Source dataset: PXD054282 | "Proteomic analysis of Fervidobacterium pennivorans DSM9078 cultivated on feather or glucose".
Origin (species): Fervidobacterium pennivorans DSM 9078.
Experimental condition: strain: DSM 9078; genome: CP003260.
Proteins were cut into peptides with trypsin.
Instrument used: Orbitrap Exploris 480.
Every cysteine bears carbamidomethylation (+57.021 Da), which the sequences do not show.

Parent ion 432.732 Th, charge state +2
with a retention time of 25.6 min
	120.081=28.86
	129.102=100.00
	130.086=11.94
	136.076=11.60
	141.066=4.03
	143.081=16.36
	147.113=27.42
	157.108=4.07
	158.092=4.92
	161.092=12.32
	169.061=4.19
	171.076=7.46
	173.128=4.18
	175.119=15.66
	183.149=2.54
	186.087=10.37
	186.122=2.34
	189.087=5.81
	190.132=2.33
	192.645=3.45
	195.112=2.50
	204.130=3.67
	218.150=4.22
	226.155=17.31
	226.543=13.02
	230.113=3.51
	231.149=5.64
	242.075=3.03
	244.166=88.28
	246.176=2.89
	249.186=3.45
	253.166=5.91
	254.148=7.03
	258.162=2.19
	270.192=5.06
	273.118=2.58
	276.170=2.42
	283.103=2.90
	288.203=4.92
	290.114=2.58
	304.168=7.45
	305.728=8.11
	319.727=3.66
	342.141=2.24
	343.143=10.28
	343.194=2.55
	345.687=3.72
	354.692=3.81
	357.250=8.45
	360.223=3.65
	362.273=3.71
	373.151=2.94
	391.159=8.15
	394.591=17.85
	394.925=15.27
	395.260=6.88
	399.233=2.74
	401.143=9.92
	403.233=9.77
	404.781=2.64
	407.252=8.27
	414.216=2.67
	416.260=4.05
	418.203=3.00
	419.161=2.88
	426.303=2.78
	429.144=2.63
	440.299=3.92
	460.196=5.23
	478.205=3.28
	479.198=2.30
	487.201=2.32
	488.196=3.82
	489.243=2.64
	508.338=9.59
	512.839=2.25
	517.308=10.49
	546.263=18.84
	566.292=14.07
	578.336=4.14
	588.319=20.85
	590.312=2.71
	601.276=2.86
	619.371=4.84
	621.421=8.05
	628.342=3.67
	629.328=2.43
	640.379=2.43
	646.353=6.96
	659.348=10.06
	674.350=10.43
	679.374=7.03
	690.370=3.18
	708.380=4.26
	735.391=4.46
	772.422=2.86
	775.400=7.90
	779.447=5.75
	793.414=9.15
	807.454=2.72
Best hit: ANIYVER, strong
Formula: C38H61N11O12
Bond coverage: 5 of 6
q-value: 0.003
Taxon: Fervidobacterium pennivorans
Precursor neutral mass: 863.449 Da
Fragment assignments: 136.076 [Y immonium] | 157.108 [y1-H2O] | 158.092 [a2] | 169.061 [b2-NH3] | 175.119 [y1] | 186.087 [b2] | 403.233 [y3] | 566.292 [y4] | 679.374 [y5] | 775.400 [y6-H2O] | 793.414 [y6]